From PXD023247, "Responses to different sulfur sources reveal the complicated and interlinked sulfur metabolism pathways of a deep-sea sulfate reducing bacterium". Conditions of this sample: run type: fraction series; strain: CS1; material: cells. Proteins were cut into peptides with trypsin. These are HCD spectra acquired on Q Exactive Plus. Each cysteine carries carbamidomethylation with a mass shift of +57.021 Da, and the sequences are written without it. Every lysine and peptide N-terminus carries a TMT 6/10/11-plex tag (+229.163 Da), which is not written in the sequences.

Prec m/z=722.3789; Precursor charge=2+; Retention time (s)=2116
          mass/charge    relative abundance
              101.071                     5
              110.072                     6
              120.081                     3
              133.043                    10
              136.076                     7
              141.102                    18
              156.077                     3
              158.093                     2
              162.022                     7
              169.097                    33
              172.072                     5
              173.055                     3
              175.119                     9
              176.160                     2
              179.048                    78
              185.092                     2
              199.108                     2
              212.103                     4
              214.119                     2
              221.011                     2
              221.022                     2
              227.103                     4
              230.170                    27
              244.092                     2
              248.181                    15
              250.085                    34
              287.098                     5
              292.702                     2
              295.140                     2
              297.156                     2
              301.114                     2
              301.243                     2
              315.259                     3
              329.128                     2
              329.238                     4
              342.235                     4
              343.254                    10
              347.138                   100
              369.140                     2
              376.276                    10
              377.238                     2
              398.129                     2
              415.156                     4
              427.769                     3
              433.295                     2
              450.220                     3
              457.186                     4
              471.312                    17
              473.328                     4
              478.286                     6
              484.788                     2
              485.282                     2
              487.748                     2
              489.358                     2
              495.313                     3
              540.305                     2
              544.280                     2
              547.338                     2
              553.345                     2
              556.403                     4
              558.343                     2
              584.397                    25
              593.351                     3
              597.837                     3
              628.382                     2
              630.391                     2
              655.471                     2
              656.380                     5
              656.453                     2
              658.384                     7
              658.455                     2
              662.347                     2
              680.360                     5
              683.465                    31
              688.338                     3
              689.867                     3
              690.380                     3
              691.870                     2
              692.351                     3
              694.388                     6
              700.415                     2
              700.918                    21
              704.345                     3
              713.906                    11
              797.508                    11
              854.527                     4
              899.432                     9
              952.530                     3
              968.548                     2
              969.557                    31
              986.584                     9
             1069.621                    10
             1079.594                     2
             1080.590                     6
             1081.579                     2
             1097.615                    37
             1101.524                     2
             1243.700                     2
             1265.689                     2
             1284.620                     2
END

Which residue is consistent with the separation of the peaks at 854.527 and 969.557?
The peaks are 115.030 apart, matching aspartate (D) with residue mass 115.027.

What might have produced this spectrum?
{"LQLVNGDQPAC": 0.99}

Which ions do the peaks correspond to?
{"imm Q": 101.071, "imm C(cam)": 133.043, "internal PA-CO": 141.102, "internal PA": 169.097, "internal NG": 172.072, "internal GD": 173.055, "y1": 179.048, "internal VN": 214.119, "tag ion": 230.170, "internal DQ": 244.092, "y2": 250.085, "internal NGD": 287.098, "internal QPA": 297.156, "internal GDQ": 301.114, "a1": 315.259, "y3-H2O": 329.128, "b1": 343.254, "y3": 347.138, "internal NGDQ": 415.156, "y4-H2O": 457.186, "b2": 471.312, "a3": 556.403, "b3": 584.397, "a4": 655.471, "b4": 683.465, "b5": 797.508, "b6": 854.527, "b7-NH3": 952.530, "b7": 969.557, "a8": 1069.621, "b8-H2O": 1079.594, "b8-NH3": 1080.590, "b8": 1097.615}

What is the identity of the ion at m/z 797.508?
The signal at m/z 797.508 is annotated b5: the first 5 residues (LQLVN), charge 1+.